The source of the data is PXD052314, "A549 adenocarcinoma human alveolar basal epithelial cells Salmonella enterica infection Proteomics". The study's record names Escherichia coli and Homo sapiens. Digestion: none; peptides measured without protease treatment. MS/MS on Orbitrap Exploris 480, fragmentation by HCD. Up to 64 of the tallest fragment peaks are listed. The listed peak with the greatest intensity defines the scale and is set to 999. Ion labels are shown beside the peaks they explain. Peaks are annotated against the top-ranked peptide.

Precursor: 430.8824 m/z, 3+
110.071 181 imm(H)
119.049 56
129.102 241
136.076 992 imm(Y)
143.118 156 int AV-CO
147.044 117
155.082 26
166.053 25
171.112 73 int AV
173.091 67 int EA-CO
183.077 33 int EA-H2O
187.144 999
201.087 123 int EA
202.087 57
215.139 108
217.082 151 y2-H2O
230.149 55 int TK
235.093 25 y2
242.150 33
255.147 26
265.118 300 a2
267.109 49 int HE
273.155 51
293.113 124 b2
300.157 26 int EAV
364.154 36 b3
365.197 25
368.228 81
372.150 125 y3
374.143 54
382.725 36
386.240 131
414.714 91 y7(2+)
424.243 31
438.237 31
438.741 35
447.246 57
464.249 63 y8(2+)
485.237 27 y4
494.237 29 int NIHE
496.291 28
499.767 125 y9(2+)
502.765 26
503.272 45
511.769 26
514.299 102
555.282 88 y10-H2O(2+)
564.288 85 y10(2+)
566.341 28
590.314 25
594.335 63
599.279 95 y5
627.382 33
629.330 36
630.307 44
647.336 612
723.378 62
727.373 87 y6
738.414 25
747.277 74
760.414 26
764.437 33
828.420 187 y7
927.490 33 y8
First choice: YEAVTKNIHES
ID confidence: 99%
Modified residues: none | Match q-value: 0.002 | Protein match: Glucose-6-phosphate 1-dehydrogenase (G6PD, P11413) | Position in protein: 147-157 | Organism: Homo sapiens | Neutral mass: 1289.625 Da | Order not shown by the fragments: E10-S11